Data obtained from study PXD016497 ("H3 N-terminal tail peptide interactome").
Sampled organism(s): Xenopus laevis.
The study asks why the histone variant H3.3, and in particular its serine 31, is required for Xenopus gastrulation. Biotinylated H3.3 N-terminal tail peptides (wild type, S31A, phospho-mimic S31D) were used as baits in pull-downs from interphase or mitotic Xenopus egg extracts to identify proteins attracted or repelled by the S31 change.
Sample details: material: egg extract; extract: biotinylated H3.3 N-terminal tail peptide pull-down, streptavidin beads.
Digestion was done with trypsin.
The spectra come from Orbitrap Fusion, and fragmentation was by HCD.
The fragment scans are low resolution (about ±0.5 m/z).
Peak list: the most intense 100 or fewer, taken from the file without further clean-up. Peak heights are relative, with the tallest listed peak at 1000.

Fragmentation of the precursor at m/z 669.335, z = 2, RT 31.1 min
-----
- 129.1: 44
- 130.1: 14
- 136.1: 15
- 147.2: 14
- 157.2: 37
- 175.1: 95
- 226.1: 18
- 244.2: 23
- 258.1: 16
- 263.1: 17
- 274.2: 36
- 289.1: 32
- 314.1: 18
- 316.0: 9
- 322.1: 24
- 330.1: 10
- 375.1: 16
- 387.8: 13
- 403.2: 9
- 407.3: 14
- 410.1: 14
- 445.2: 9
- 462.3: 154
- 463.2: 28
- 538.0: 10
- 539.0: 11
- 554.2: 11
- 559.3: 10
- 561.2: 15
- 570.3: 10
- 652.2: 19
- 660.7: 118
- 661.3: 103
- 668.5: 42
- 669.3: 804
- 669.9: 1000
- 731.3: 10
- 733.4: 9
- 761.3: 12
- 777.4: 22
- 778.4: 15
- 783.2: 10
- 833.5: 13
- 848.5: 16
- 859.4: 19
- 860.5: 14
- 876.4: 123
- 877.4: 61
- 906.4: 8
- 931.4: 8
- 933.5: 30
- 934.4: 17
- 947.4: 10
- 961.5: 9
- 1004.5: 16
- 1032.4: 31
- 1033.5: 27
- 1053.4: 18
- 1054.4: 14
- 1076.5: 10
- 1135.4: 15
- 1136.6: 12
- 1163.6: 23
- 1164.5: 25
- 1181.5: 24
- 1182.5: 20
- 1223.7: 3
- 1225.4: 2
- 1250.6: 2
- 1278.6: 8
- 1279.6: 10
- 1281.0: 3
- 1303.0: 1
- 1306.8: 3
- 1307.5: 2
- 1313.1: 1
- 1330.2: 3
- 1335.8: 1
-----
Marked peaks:
m/z 462.3: y4
m/z 876.4: b7
m/z 660.7: parent-18(2+)
m/z 661.3: parent-17(2+)
m/z 175.1: y1
m/z 877.4: b7+i
m/z 129.1: a1
m/z 157.2: y1-18
m/z 1032.4: b9
m/z 933.5: b8
m/z 463.2: y4+i
m/z 1164.5: y10-17
m/z 1181.5: y10
m/z 1163.6: b10
m/z 777.4: y7
m/z 1182.5: y10+i
m/z 859.4: b7-17
m/z 1053.4: y9
m/z 934.4: b8+i
m/z 1004.5: a9
m/z 561.2: b4
m/z 1054.4: y9+i
m/z 761.3: b6
m/z 559.3: y5-18
m/z 733.4: a6
m/z 906.4: y8
Likeliest peptide: RQFESLDGVMR, confident
Calculated monoisotopic mass: 1336.6558 Da
Explained intensity: 31%
Precursor neutral mass: 1336.655 Da
Order taken from the database: S5-L6